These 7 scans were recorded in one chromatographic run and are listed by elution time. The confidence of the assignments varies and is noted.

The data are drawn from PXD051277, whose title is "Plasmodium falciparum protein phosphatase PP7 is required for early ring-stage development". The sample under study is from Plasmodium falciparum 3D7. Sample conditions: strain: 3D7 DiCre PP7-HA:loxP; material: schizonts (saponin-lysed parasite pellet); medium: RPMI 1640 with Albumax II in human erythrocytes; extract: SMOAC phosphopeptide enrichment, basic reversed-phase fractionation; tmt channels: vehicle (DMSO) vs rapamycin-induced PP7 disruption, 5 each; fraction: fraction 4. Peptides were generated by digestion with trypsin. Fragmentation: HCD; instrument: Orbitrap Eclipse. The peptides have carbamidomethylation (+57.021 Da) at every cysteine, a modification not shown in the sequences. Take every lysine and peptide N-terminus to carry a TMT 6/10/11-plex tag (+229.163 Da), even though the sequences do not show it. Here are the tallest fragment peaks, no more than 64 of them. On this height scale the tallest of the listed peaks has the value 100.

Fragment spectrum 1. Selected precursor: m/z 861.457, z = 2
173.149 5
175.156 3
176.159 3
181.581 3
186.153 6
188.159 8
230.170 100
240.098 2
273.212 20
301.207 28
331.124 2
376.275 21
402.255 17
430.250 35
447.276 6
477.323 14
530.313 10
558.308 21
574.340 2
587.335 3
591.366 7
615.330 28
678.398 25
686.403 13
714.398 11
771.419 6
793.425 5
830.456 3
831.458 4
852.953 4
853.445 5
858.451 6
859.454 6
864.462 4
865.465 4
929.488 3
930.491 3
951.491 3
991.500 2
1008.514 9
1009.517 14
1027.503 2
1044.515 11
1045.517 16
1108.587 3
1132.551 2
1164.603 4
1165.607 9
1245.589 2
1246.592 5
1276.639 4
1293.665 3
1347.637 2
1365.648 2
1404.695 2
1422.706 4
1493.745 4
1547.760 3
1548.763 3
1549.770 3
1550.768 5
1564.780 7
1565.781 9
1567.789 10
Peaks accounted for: 230.17 -> intact tag, 430.25 -> b2, 615.33 -> b4, 301.21 -> b1, 678.40 -> y4, 376.28 -> y1, 558.31 -> b3, 273.21 -> a1, 402.26 -> a2, 477.32 -> y2, 686.40 -> a5, 714.40 -> b5, 1044.52 -> b9, 530.31 -> a3, 1008.51 -> y8, 591.37 -> y3, 771.42 -> b6, 858.45 -> b7, 793.43 -> y5, 865.47 -> y6 M+1, 864.46 -> y6, 1164.60 -> y10, 830.46 -> a7, 951.49 -> y7, 587.34 -> a4, 930.49 -> b8 M+1, 929.49 -> b8, 1245.59 -> b11, 574.34 -> y3-NH3, 331.12 -> int. GSAD
Best hit: AEQGVGSADSNTK
Probability: 99%
Theoretical neutral mass: 1720.8997 Da; Measured neutral mass: 1720.899 Da; Stretches of unproven order: none

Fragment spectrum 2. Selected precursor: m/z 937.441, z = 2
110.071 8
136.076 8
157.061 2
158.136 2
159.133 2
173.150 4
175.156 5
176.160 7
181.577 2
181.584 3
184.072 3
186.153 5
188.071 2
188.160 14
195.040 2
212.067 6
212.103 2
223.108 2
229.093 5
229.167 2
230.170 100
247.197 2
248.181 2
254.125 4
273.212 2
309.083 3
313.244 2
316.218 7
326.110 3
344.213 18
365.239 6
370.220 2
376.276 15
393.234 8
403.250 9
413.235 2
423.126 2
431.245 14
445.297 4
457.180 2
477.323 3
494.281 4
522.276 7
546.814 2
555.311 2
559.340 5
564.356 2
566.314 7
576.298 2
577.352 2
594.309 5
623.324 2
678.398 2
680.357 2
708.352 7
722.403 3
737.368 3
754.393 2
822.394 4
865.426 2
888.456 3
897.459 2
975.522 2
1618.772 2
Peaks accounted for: 230.17 -> intact tag, 376.28 -> y1, 136.08 -> imm. Y, 393.23 -> b1, 522.28 -> b2, 365.24 -> a1, 494.28 -> a2, 737.37 -> b4, 477.32 -> y2, 623.32 -> b3, 564.36 -> y3, 865.43 -> b5, 678.40 -> y4
Best hit: YETNQS(+79.97)YNSTK at M+1
Probability: 55%
Alternative assignments: YETNQSY(+79.97)NSTK at M+1, probability 40%
These differ only in where the modification sits.
Measured neutral mass: 1872.867 Da (M+1 peak)

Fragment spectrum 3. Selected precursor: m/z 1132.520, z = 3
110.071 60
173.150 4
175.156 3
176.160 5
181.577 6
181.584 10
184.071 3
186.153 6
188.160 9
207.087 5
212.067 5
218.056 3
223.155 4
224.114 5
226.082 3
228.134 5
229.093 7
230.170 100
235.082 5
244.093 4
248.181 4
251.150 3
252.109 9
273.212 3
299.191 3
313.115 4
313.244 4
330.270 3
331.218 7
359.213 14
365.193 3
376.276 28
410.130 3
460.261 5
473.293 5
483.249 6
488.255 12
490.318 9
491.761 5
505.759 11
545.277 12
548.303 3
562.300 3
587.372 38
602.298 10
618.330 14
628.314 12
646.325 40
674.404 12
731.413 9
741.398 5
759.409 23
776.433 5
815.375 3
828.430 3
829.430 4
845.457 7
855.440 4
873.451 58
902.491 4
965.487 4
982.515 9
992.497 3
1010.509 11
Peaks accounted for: 230.17 -> intact tag, 110.07 -> imm. H, 873.45 -> b6, 646.33 -> b4, 587.37 -> y3, 376.28 -> y1, 759.41 -> b5, 359.21 -> b1, 618.33 -> a4, 488.26 -> b2, 674.40 -> y4, 545.28 -> b3, 628.31 -> b4-H2O, 505.76 -> b7++, 1010.51 -> b7, 490.32 -> y2, 731.41 -> a5, 982.52 -> a7, 252.11 -> int. NH, 331.22 -> a1, 845.46 -> a6, 229.09 -> int. NN, 224.11 -> int. NH-CO, 228.13 -> int. IN, 460.26 -> a2, 741.40 -> b5-H2O, 473.29 -> y2-NH3, 223.16 -> int. HI-CO, 855.44 -> b6-H2O, 902.49 -> y6, 244.09 -> int. EN, 562.30 -> b8++, 226.08 -> int. EN-H2O, 992.50 -> b7-H2O, 365.19 -> int. INH, 251.15 -> int. HI
Best hit: EEGTINHINNNT(+79.97)DMENINENNSPNK at M+2
Probability: 80%
Alternative assignments: EEGTINHINNNTDMENINENNS(+79.97)PNK at M+2, probability 5%
These differ only in where the modification sits.
Measured neutral mass: 3394.538 Da (M+2 peak)

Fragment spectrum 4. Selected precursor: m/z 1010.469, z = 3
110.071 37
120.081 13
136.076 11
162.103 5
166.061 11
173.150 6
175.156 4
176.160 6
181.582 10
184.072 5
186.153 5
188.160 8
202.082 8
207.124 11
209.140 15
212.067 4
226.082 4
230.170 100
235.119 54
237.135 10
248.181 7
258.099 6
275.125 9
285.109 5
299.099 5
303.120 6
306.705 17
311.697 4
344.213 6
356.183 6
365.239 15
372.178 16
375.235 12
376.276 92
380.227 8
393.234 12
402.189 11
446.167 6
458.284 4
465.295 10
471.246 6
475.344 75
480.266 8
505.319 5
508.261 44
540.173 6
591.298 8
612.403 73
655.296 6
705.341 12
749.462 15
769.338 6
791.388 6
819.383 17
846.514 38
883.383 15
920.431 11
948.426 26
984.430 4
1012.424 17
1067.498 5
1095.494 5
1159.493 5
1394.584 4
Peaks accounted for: 230.17 -> intact tag, 376.28 -> y1, 475.34 -> y2, 612.40 -> y3, 235.12 -> int. PH, 508.26 -> b2, 846.51 -> y5, 110.07 -> imm. H, 948.43 -> b6-CH4SO, 1012.42 -> b6, 819.38 -> b5-CH4SO, 306.71 -> y3++, 372.18 -> int. PHH, 365.24 -> a1, 209.14 -> int. HV-CO, 749.46 -> y4, 883.38 -> b5, 120.08 -> imm. F, 705.34 -> b4-CH4SO, 375.24 -> y4++, 393.23 -> b1, 136.08 -> imm. Y, 207.12 -> int. PH-CO, 237.14 -> int. HV, 275.13 -> int. HH, 202.08 -> int. NS, 480.27 -> a2, 591.30 -> b3-CH4SO, 769.34 -> b4, 655.30 -> b3, 471.25 -> int. PHHV, 184.07 -> int. NS-H2O, 1095.49 -> b7-CH4SO, 1159.49 -> b7, 984.43 -> a6
Best hit: YDM(+15.99)NNEFS(+79.97)NDENSALIPHHVK at M+1
Probability: 60%
Alternative assignments: YDM(+15.99)NNEFSNDENS(+79.97)ALIPHHVK at M+1, probability 40%
These differ only in where the modification sits.
Measured neutral mass: 3028.385 Da (M+1 peak)

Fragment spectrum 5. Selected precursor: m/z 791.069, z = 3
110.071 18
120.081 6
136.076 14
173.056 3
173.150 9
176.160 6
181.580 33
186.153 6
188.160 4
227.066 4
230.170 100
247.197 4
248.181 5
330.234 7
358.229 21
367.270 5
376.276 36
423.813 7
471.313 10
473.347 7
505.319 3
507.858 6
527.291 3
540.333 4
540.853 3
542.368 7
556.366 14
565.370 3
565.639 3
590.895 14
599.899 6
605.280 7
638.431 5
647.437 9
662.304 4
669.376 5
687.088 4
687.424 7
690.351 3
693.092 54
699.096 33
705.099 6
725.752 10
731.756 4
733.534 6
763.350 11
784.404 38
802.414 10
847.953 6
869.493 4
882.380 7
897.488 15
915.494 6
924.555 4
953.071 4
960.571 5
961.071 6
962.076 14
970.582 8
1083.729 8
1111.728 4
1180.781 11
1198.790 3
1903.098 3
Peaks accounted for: 230.17 -> intact tag, 784.40 -> b5-H3PO4, 376.28 -> y1, 358.23 -> b1, 897.49 -> b6-H3PO4, 471.31 -> b2, 473.35 -> y4++, 330.23 -> a1, 423.81 -> y3++, 882.38 -> b5, 733.53 -> y2, 507.86 -> y5-H3PO4++, 367.27 -> y2++, 669.38 -> b4-H3PO4, 540.33 -> b3-H3PO4
Best hit: QIS(+79.97)EDIPS(+79.97)S(+79.97)VIKK
Probability: 98%
Theoretical neutral mass: 2370.1858 Da; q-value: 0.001; Measured neutral mass: 2370.185 Da; Stretches of unproven order: S3-D5, I6-S9

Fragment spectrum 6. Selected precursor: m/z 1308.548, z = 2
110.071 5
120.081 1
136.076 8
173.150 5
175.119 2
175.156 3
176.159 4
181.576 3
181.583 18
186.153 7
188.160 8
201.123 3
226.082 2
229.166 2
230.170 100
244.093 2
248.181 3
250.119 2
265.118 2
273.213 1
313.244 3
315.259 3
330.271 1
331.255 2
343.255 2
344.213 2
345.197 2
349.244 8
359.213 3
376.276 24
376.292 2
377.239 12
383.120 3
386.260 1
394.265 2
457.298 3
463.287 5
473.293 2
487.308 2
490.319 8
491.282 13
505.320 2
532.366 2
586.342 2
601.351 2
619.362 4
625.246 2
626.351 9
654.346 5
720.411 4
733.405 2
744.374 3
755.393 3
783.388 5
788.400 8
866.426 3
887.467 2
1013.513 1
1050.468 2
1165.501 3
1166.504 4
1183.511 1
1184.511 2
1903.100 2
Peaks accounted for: 230.17 -> intact tag, 376.28 -> y1, 491.28 -> b2, 377.24 -> b1, 626.35 -> a3, 136.08 -> imm. Y, 490.32 -> y2, 349.24 -> a1, 654.35 -> b3, 463.29 -> a2, 783.39 -> b4, 720.41 -> y4, 619.36 -> y3, 866.43 -> b5-H2O, 755.39 -> a4, 473.29 -> y2-NH3, 1184.51 -> b8-H3PO4 M+1, 601.35 -> y3-H2O, 1183.51 -> b8-H3PO4, 120.08 -> imm. F
Best hit: FNYETS(+79.97)DDLEY(+79.97)ETENK at M+1
Probability: 40%
Alternative assignments: FNYET(+79.97)SDDLEY(+79.97)ETENK at M+1, probability 40%; FNYET(+79.97)SDDLEYET(+79.97)ENK at M+1, probability 5%; FNYET(+79.97)S(+79.97)DDLEYETENK at M+1, probability 5%
These differ only in where the modification sits.
Measured neutral mass: 2615.081 Da (M+1 peak)

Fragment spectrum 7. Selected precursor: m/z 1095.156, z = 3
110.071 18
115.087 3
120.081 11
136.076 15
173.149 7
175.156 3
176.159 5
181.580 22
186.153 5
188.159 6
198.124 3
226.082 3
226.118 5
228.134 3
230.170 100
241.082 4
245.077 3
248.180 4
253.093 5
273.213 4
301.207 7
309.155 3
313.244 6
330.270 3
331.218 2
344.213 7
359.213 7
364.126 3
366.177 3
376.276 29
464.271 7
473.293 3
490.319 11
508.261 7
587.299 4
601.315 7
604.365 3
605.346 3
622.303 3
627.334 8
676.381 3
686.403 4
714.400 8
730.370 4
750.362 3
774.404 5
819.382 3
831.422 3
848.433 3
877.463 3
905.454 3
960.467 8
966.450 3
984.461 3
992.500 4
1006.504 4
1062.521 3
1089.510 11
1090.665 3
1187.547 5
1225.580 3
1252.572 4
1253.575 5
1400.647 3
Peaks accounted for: 230.17 -> intact tag, 376.28 -> y1, 136.08 -> imm. Y, 490.32 -> y2, 120.08 -> imm. F, 1089.51 -> b7, 627.33 -> b3, 960.47 -> b6, 301.21 -> b1, 464.27 -> b2, 774.40 -> b4, 1253.58 -> b8 M+1, 1252.57 -> b8, 273.21 -> a1, 473.29 -> y2-NH3, 676.38 -> y4, 605.35 -> y3, 831.42 -> b5, 905.45 -> y6
Best hit: AYYFGEEYFVTT(+79.97)PQEENNDADNK at M+1
Probability: 80%
Alternative assignments: AYYFGEEYFVT(+79.97)TPQEENNDADNK at M+1, probability 20%
These differ only in where the modification sits.
Measured neutral mass: 3282.446 Da (M+1 peak)